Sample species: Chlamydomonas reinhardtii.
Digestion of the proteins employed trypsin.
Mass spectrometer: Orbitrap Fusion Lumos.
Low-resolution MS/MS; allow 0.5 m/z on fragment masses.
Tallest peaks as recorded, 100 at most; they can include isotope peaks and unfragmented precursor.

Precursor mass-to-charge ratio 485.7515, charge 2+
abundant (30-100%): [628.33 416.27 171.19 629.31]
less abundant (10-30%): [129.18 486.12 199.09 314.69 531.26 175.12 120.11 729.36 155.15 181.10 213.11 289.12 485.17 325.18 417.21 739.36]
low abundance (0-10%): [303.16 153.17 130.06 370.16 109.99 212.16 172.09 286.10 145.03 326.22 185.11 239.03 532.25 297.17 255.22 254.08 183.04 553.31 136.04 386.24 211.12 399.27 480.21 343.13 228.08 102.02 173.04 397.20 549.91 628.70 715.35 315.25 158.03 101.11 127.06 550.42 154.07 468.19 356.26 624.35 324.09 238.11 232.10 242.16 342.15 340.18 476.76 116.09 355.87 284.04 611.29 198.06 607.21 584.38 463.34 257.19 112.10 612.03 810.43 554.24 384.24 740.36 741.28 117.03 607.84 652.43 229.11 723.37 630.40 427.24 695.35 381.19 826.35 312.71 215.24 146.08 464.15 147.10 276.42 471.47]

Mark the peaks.
y1+ +R 175.12, y2+ +G 232.10, y3+ +A 303.16, y4+ +I 416.27, y5+ +D 531.26, y6+ +P 628.33, y6++ 314.69, y7+ +T 729.36, y8+ +P 826.35, b2+ +SG 145.03, b3+ +P 242.16, b4+ +T 343.13, b8+ 739.36, y3-NH3+ 286.10, y4-NH3+ 399.27, y6-NH3+ 611.29, b2-H2O+ 127.06, b4-H2O+ 325.18, y4+ iso1 417.21, y5+ iso1 532.25, b8+ iso1 740.36

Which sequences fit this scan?
SGPTPDIAGR, 99%

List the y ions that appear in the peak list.
y1, y2, y3, y4, y5, y6, y7 and y8.

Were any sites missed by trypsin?
Missed sites: 0.

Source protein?
Plastid lipid-associated protein/fibrillin conserved domain-containing protein (CHLRE_12g534250v5, A8IVP7), residues 93 to 102.